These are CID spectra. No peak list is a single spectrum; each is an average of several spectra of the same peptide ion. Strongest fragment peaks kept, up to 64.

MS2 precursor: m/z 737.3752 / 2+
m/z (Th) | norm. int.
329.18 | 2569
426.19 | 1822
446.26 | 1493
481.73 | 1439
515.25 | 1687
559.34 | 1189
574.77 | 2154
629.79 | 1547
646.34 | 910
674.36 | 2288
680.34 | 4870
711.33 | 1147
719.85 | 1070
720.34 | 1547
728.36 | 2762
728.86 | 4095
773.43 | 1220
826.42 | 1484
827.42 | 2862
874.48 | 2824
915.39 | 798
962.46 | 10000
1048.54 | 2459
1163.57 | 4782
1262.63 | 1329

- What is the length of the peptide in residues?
  Residues: 14.

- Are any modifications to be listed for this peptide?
  No, there is none to report.

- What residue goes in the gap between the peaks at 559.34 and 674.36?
  Peak-to-peak difference 115.02; matches aspartate (D), residue mass 115.03.

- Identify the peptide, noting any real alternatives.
  NPVDSSTVDLLEGK
Confidence: very strong, 99%

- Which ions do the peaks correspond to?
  {"680.34": "y13^2+", "1163.57": "y11", "728.86": "parent-17^2+", "874.48": "y8", "728.36": "parent-18^2+", "1048.54": "y10", "674.36": "y6", "426.19": "b4", "446.26": "y4", "1262.63": "y12", "773.43": "y7", "559.34": "y5", "915.39": "b9"}

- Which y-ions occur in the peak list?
  y4, y5, y6, y7, y8, y10, y11, y12 and y13.

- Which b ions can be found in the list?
  b4 and b9.